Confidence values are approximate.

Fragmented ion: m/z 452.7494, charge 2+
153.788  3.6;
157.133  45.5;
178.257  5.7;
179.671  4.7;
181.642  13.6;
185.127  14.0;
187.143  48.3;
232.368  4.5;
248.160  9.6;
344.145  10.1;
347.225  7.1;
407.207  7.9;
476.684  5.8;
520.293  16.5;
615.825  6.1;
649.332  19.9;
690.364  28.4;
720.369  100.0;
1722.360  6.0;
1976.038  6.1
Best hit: AIAELMTR
Confidence in the match: 99%
Could also be: none close
Bonds covered: 4 of 7
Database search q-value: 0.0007
Taxon: Saccharomyces cerevisiae
Order not fixed by the main ion series: A1-I2, M6-R8
Identified fragments:
- y3, 407.207
- y4, 520.293
- y5, 649.332
- y6, 720.369
- b2, 185.127
- a2, 157.133

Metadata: organism=Saccharomyces cerevisiae. The peptides result from digestion with trypsin. Tandem mass spectra were obtained on Orbitrap Eclipse by means of HCD fragmentation.